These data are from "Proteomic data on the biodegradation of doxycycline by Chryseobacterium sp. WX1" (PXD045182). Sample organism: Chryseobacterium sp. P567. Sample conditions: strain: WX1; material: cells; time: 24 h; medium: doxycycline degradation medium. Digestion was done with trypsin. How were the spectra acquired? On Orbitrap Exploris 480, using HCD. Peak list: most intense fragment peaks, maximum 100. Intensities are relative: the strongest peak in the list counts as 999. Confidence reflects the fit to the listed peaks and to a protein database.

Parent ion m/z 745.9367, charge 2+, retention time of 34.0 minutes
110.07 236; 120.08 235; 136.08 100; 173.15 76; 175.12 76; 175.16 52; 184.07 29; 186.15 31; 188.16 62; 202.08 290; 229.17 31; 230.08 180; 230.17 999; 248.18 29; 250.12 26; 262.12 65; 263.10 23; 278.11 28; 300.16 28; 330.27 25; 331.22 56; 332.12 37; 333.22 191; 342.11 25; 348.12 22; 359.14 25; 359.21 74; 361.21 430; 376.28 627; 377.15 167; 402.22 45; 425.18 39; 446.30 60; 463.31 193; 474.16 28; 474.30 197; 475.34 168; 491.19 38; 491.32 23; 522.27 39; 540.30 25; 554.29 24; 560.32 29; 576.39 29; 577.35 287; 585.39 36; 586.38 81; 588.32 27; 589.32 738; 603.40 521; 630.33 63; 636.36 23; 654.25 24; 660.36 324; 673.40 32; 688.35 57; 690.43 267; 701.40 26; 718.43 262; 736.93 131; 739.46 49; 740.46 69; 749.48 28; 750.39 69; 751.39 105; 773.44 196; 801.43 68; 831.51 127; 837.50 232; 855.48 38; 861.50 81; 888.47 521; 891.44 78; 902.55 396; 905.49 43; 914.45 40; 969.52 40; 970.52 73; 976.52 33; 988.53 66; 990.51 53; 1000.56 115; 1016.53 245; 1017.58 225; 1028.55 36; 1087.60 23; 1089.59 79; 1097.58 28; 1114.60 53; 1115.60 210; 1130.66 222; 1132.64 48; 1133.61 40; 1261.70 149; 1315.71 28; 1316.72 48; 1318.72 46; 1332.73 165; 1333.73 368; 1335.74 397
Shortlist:
1. (+229.16)-MIDAIDQVK(+229.16)	almost certain
Molecular formula: C60[13C]8H117N13[15N]2O19S
Calculated monoisotopic mass: 1489.8580 Da
Precursor mass error: +0.6 ppm
Measured neutral mass: 1489.859 Da
Peptide ends: one end was not made by the enzyme
Residues whose order the peaks leave open: none
Peak labels: 230.17 (whole tag), 300.16 (int IDA), 333.22 (a1+), 361.21 (b1+), 376.28 (y1+), 446.30 (a2+), 474.30 (b2+), 475.34 (y2+), 585.39 (y3-H2O+), 586.38 (y3-NH3+), 589.32 (b3+), 603.40 (y3+), 660.36 (b4+), 701.40 (y4-NH3+), 718.43 (y4+), 736.93 (p-H2O++), 773.44 (b5+), 831.51 (y5+), 888.47 (b6+), 902.55 (y6+), 988.53 (a7+), 1016.53 (b7+), 1017.58 (y7+), 1087.60 (a8+), 1097.58 (b8-H2O+), 1115.60 (b8+), 1130.66 (y8+)